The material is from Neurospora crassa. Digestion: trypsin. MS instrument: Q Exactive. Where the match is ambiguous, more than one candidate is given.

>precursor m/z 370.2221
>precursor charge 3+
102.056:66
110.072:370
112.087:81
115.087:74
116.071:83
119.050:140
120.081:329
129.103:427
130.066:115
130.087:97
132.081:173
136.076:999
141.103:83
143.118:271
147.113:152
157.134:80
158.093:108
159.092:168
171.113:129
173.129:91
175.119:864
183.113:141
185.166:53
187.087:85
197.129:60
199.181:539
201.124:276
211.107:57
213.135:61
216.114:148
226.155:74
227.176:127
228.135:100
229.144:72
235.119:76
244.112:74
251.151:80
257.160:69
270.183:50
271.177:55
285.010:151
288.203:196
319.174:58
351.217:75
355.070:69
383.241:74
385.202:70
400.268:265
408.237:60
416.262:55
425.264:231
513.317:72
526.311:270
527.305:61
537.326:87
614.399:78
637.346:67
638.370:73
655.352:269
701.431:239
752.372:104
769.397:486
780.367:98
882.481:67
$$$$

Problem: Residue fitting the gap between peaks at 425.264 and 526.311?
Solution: Measured gap 101.047 versus residue mass 101.048: a match to threonine (T).

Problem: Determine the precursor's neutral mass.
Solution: 1107.644 Da = 3 × (m/z − 1.00728).

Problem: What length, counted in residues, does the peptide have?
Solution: 9 residues long.

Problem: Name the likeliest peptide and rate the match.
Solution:
- ILLNQ[Deamidated]THLR	0.98

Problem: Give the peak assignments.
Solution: Imm-H 110.072; Imm-R-NH3 112.087; y1-NH3 158.093; y1 175.119; a2 199.181; y3²⁺ 213.135; b2 227.176; y2-NH3 271.177; y2 288.203; y5-H2O²⁺ 319.174; y6²⁺ 385.202; y3-NH3 408.237; y3 425.264; y4 526.311; y5-H2O 637.346; y5 655.352; y6-NH3 752.372; y6 769.397; y7 882.481